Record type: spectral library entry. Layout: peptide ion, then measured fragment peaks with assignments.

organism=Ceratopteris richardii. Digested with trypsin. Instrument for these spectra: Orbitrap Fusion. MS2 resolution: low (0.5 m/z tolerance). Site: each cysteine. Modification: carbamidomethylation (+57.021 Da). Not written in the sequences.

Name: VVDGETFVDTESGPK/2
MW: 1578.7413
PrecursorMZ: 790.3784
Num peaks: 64
602.66 13
603.68 12
604.30 6
618.26 11 y6
624.71 6
625.40 16
645.73 12
649.32 6
678.10 8
680.44 10
690.30 6
691.32 9 y13++
694.18 12
707.52 8
709.44 7
710.27 6
711.31 9
719.34 5
730.42 6 b7-H2O
733.28 22 y7
734.26 17
736.63 6
738.26 7
740.47 7
743.59 28
748.34 18 b7
749.81 6
754.05 11
766.05 10
771.19 9
772.16 62
773.19 16
778.58 6
780.50 10
781.52 100 precursor-H2O++
782.43 9
829.55 6
832.33 34 y8
833.41 6 y8 13C
841.24 6
843.40 11
847.56 7
853.89 8
854.53 10
867.64 6
869.35 7
928.09 7
941.37 9
979.50 19 y9
980.55 9 y9 13C
1080.40 35 y10
1081.38 10 y10 13C
1094.55 9
1122.72 6
1231.61 7
1266.75 6
1267.61 6
1279.76 5
1289.61 13
1290.66 25
1291.56 26
1292.77 6
1381.54 12 y13
1382.53 7 y13 13C
Probability correct: 0.99

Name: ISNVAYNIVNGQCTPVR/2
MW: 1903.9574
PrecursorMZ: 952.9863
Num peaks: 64
368.16 14
632.47 34 y5
633.21 16
711.66 15
736.62 17
777.45 22
791.61 16
794.21 15
816.64 19
817.38 35 y7
819.09 19
842.39 15
854.22 19
875.51 15 b8
876.44 17
877.11 22
880.69 14
893.09 17
914.32 24 y8-NH3
916.46 23
917.07 34
919.09 19
922.06 34
925.20 19
931.26 60 y8
932.35 43 y8 13C
933.53 15
934.34 58
935.28 39
936.02 30
940.47 46
941.68 29
944.03 27 precursor-H2O++
1007.57 32
1008.48 15
1030.42 54 y9
1031.39 17 y9 13C
1039.09 14
1041.99 26
1045.35 15
1050.75 40
1051.62 22
1108.24 16
1118.31 17
1128.50 34 b11-NH3
1143.46 19 y10
1149.22 14
1158.46 21
1177.40 24
1186.68 100
1187.62 24
1188.43 18
1227.08 18
1236.64 22
1257.56 16 y11
1258.64 32
1273.66 23 b12
1313.64 16
1420.61 21 y12
1421.64 34
1491.81 37 y13
1517.62 15 b14-NH3
1534.59 15 b14
1731.79 14
Probability correct: 0.99

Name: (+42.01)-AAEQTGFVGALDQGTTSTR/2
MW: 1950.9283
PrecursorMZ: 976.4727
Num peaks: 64
363.12 6 y3
464.27 11 y4
543.36 6 b5
582.31 11 b6-H2O
600.39 7 b6
622.30 17 y6
729.41 7 b7-H2O
733.47 9
746.30 5
747.34 25 b7
748.34 12 b7 13C
750.33 14 y7
751.27 7 y7 13C
767.76 6
790.40 6
793.24 7
802.16 6
819.80 10 y16++
828.35 7 b8-H2O
846.38 38 b8
847.39 26
860.59 7
861.39 7
862.41 7
864.30 8
865.57 100 y8
866.45 43 y8 13C
867.23 11
875.57 6
884.51 12 y17++
888.20 6
900.71 5
903.57 7 b9
904.37 11
919.80 6
920.70 7
928.33 8
932.50 6
940.67 5
943.73 5
945.11 8
950.17 9
958.26 55
959.06 75
960.09 13
961.57 12
967.15 7
1018.87 6
1049.58 8 y10
1071.69 6
1087.49 15 b11
1088.52 21 y11-H2O
1089.51 15
1096.51 6
1106.54 70 y11
1107.51 41 y11 13C
1108.65 8
1205.73 15 y12
1206.56 16
1298.69 6
1409.79 12 y14
1571.77 7 b16-H2O
1572.79 7
1590.49 6
Probability correct: 0.99

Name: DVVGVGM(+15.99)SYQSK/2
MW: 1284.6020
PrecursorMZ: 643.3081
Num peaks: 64
187.17 5 a2
215.08 12 b2
234.13 4 y2
314.19 12 b3
326.32 4
362.24 3 y3
371.24 16 b4
372.15 4 b4 13C
386.23 3
424.12 5
425.17 4
433.17 4
442.24 10 a5
452.15 3 b5-H2O
470.27 29 b5
471.18 4 b5 13C
478.06 3
486.63 4
511.55 5
525.20 7 y4
527.32 4 b6
530.26 4
536.38 100 y10++
568.88 4
585.61 3
595.20 3 y5-NH3
597.47 5
603.02 4
609.77 4
610.95 9
612.24 13 y5
613.52 4
623.87 6
625.25 14
626.18 6
626.90 4
628.67 7
632.49 3
633.54 11
634.33 39 precursor-H2O++
635.04 7
675.43 3
688.41 4
689.36 4
690.34 4
759.27 9 y6
761.26 7 b8
798.39 4 y7-H2O
816.24 89 y7
817.24 38 y7 13C
818.12 7
858.49 4
874.36 8
875.37 5
876.47 4
915.47 6 y8
916.38 6
924.35 4 b9
972.39 63 y9
973.41 26 y9 13C
1021.44 3
1052.46 12 b10
1053.49 6
1140.44 4
Probability correct: 0.99